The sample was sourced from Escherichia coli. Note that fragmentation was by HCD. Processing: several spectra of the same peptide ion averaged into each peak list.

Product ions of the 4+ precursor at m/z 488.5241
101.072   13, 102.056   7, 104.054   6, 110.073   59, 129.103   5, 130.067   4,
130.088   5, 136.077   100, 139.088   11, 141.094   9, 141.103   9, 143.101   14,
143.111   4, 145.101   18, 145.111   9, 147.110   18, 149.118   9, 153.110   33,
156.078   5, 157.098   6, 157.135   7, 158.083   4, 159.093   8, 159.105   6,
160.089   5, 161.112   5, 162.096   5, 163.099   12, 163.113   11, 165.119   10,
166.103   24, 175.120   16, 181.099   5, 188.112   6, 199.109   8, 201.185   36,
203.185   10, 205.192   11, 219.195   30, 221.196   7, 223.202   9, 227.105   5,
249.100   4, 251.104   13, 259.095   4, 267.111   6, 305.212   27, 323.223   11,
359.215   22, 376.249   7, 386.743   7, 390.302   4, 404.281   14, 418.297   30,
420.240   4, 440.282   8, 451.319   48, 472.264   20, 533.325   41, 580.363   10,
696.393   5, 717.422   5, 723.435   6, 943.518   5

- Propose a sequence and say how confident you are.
  (+304.21)-IDYQALPEHEK(+304.21) (0.99)

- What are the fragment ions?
  451.319: y1
580.363: y2
717.422: y3
359.215: y3^2+
943.518: y5
472.264: y5^2+
418.297: b1
533.325: b2
696.393: b3
390.302: a1
101.072: Imm-Q
102.056: Imm-E
110.073: Imm-H
136.077: Imm-Y
305.212: intact tag

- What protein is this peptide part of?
  Ribonucleoside-diphosphate reductase 1 subunit beta (nrdB, P69924), residues 61 to 71.

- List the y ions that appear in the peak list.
  y1, y2, y3 and y5.

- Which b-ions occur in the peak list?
  b1, b2 and b3.